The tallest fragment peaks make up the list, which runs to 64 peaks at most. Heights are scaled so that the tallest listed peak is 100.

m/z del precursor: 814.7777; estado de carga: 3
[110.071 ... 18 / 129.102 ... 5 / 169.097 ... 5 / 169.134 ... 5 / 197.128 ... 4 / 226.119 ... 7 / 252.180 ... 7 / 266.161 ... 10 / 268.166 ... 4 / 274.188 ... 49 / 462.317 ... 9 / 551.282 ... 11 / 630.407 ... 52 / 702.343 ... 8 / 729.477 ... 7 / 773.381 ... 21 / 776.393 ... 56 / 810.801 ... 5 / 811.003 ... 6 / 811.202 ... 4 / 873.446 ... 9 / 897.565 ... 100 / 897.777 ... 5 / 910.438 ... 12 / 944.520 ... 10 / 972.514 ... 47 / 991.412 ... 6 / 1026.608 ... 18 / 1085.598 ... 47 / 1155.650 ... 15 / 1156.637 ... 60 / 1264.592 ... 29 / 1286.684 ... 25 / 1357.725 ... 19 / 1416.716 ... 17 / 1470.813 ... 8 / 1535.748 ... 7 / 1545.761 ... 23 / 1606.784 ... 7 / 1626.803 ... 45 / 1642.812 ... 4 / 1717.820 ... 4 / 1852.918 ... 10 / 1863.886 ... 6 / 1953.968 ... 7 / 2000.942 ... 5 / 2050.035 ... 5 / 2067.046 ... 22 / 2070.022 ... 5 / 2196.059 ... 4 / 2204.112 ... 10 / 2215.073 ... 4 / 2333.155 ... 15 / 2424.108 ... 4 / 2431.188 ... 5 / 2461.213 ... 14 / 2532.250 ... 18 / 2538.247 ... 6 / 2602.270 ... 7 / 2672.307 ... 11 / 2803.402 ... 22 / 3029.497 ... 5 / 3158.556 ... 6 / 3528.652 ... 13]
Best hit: EEIAMLRLELDTMKHQSQLR picked at isotope +1
ID confidence: 35%
Other contenders: EC(+57.02)GETFISLVSIRRHMLTHR (confidence 10%)
Another sequence also explains some of the peaks.
Measured neutral mass: 2441.311 Da (M+1 peak)
Peak annotations (best match):
[110.071 ... 18 <imm. H> / 129.102 ... 5 <n/a> / 169.097 ... 5 <n/a> / 169.134 ... 5 <n/a> / 197.128 ... 4 <n/a> / 226.119 ... 7 <n/a> / 252.180 ... 7 <n/a> / 266.161 ... 10 <n/a> / 268.166 ... 4 <n/a> / 274.188 ... 49 <n/a> / 462.317 ... 9 <n/a> / 551.282 ... 11 <n/a> / 630.407 ... 52 <n/a> / 702.343 ... 8 <n/a> / 729.477 ... 7 <n/a> / 773.381 ... 21 <b13++> / 776.393 ... 56 <n/a> / 810.801 ... 5 <n/a> / 811.003 ... 6 <n/a> / 811.202 ... 4 <n/a> / 873.446 ... 9 <n/a> / 897.565 ... 100 <n/a> / 897.777 ... 5 <n/a> / 910.438 ... 12 <n/a> / 944.520 ... 10 <n/a> / 972.514 ... 47 <n/a> / 991.412 ... 6 <n/a> / 1026.608 ... 18 <n/a> / 1085.598 ... 47 <b9> / 1155.650 ... 15 <n/a> / 1156.637 ... 60 <y19++> / 1264.592 ... 29 <n/a> / 1286.684 ... 25 <n/a> / 1357.725 ... 19 <n/a> / 1416.716 ... 17 <n/a> / 1470.813 ... 8 <n/a> / 1535.748 ... 7 <n/a> / 1545.761 ... 23 <b13> / 1606.784 ... 7 <n/a> / 1626.803 ... 45 <n/a> / 1642.812 ... 4 <n/a> / 1717.820 ... 4 <n/a> / 1852.918 ... 10 <n/a> / 1863.886 ... 6 <n/a> / 1953.968 ... 7 <n/a> / 2000.942 ... 5 <n/a> / 2050.035 ... 5 <n/a> / 2067.046 ... 22 <n/a> / 2070.022 ... 5 <y17> / 2196.059 ... 4 <n/a> / 2204.112 ... 10 <n/a> / 2215.073 ... 4 <n/a> / 2333.155 ... 15 <n/a> / 2424.108 ... 4 <n/a> / 2431.188 ... 5 <n/a> / 2461.213 ... 14 <n/a> / 2532.250 ... 18 <n/a> / 2538.247 ... 6 <n/a> / 2602.270 ... 7 <n/a> / 2672.307 ... 11 <n/a> / 2803.402 ... 22 <n/a> / 3029.497 ... 5 <n/a> / 3158.556 ... 6 <n/a> / 3528.652 ... 13 <n/a>]

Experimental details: The biological source of the sample is Homo sapiens. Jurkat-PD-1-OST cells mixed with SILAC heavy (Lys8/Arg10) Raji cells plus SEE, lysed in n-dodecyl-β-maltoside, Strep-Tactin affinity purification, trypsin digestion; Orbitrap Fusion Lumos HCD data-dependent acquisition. Experimental condition: strain: Jurkat T cells with heavy-labelled Raji B cells; material: PD-1-OST affinity-purified complexes from cell lysate; extract: Strep-Tactin affinity purification. The protease used was trypsin. The peptides were measured on Orbitrap Fusion Lumos. Processing: isotope clusters collapsed and converted to charge 1; other peaks left as measured.